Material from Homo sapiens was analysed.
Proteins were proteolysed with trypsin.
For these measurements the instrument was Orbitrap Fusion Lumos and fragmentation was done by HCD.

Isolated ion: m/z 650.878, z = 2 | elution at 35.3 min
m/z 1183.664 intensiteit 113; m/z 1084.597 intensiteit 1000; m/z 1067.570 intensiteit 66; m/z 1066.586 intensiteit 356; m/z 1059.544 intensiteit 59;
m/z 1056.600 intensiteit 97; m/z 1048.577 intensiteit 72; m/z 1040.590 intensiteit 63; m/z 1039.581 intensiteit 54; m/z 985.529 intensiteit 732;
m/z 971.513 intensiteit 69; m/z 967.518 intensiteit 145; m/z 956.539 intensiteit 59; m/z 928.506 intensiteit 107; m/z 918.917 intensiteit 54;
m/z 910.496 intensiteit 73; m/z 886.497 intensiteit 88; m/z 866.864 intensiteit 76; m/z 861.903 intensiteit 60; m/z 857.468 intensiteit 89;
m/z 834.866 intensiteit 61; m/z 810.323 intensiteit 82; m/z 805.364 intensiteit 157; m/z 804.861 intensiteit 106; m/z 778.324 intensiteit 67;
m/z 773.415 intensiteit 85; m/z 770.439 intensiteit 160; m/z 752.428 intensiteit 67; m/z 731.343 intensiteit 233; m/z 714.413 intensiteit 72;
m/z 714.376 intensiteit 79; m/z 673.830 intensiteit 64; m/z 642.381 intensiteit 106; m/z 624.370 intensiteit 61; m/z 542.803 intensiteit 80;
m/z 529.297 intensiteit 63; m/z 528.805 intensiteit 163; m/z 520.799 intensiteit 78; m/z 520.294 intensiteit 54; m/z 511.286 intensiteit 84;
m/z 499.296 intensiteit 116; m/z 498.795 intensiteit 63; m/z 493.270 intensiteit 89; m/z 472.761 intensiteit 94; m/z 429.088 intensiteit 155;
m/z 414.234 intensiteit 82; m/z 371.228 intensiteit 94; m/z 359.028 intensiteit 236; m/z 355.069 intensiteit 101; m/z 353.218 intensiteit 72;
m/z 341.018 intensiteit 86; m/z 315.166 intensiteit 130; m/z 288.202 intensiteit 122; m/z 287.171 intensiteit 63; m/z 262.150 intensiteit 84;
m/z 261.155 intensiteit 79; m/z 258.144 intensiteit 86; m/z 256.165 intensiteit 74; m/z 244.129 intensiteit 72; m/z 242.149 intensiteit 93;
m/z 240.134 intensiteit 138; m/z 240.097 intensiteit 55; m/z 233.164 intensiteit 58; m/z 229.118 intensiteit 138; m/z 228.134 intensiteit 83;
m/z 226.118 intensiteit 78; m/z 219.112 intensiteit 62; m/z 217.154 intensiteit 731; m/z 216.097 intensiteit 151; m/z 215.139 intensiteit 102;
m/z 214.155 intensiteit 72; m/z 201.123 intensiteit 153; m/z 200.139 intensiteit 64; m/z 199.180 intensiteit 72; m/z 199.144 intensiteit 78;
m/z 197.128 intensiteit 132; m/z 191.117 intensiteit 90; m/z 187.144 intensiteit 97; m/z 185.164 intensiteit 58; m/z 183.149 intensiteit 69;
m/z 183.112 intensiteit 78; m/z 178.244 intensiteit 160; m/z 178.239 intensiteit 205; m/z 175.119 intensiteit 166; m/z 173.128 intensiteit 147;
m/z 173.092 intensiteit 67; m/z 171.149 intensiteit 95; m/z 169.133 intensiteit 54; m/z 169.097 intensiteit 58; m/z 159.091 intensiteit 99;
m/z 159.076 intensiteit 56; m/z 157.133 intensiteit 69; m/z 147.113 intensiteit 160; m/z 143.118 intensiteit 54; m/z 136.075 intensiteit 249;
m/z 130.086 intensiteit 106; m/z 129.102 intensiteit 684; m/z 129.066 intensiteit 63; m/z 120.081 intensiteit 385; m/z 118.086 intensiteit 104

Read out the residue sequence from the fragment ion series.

The precursor at m/z 650.878, charge 2+, has a neutral mass of 1299.741 Da.

Stepping through the b ions from the N-terminus, beginning from a proton (1.007):
b2 258.144: +257.137 = a gap (could be E + K, or R + T, in either order)
b3 371.228: +113.084 = L/I
b5 529.297: +158.069 = a gap (could be A + S, or G + T, in either order)
b6 642.381: +113.084 = L/I
b7 770.439: +128.058 = Q
b8 857.468: +87.029 = S
b9 928.506: +71.038 = A
b10 985.529: +57.023 = G
b11 1084.597: +99.068 = V
b12 1183.664: +99.067 = V
From the final b ion to the full peptide (MH+, water subtracted): 99.07 = V

So far the sequence reads [gap 257.137]L[gap 158.069]LQSAGVVV, with masses in place of the unread parts. Each L may be isoleucine.

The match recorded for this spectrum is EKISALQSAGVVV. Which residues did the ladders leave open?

The gap of 257.137 is EK, calculated 257.138.
The gap of 158.069 is SA, calculated 158.069.
Peptide mass: 1299.740 Da (calculated).

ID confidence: confident, 99%
Interpreted peaks: [(118.086, "y1"), (199.144, "y2-H2O"), (216.097, "SAG internal"), (217.154, "y2"), (228.134, "AGV internal"), (240.134, "b2-H2O"), (256.165, "GVV internal"), (258.144, "b2"), (315.166, "SAGV internal"), (353.218, "b3-H2O"), (371.228, "b3"), (493.270, "b10^2"), (511.286, "b5-H2O"), (529.297, "b5"), (542.803, "b11^2"), (624.370, "b6-H2O"), (642.381, "b6"), (752.428, "b7-H2O"), (770.439, "b7"), (857.468, "b8"), (910.496, "b9-H2O"), (928.506, "b9"), (967.518, "b10-H2O"), (985.529, "b10"), (1056.600, "a11"), (1066.586, "b11-H2O"), (1067.570, "b11-NH3"), (1084.597, "b11"), (1183.664, "b12")]